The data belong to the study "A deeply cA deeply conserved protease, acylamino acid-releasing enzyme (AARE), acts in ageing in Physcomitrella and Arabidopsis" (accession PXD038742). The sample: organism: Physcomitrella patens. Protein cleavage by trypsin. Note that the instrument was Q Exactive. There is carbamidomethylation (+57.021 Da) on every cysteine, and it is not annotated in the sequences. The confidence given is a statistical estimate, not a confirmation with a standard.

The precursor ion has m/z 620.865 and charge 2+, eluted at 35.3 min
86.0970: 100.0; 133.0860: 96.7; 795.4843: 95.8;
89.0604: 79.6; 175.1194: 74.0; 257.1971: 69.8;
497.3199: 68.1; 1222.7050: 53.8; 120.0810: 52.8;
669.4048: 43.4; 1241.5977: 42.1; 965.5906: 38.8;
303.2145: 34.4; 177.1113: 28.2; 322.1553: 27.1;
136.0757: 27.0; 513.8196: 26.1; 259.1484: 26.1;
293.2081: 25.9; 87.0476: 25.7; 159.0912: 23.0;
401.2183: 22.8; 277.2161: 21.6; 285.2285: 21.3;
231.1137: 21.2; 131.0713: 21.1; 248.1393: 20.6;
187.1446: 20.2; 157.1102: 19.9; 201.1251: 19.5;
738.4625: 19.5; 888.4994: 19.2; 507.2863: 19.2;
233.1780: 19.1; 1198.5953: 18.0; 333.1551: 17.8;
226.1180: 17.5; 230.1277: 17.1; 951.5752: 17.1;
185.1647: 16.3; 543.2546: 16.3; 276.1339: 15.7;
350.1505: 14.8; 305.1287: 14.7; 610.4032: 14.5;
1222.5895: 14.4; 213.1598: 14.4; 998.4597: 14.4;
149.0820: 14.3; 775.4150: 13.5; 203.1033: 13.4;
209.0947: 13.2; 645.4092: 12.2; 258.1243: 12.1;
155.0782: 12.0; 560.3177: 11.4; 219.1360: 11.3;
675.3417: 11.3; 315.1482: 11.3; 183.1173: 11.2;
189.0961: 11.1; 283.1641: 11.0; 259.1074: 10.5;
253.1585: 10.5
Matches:
- QFGIGGALPPKR, probability 0.50
- QFGIGGAIPPKR, probability 0.35
Observed mass: 1239.715 Da
Ion assignments (best match): 175.1194 y(1), 303.2145 y(2), 497.3199 y(4), 610.4032 y(5), 738.4625 y(7), 795.4843 y(8), 965.5906 y(10), 276.1339 b(2), 333.1551 b(3), 157.1102 y(1)-H2O, 258.1243 b(2)-H2O, 259.1074 b(2)-NH3, 315.1482 b(3)-H2O, 543.2546 b(6)-NH3, 248.1393 a(2), 86.0970 imm. L/I, 120.0810 imm. F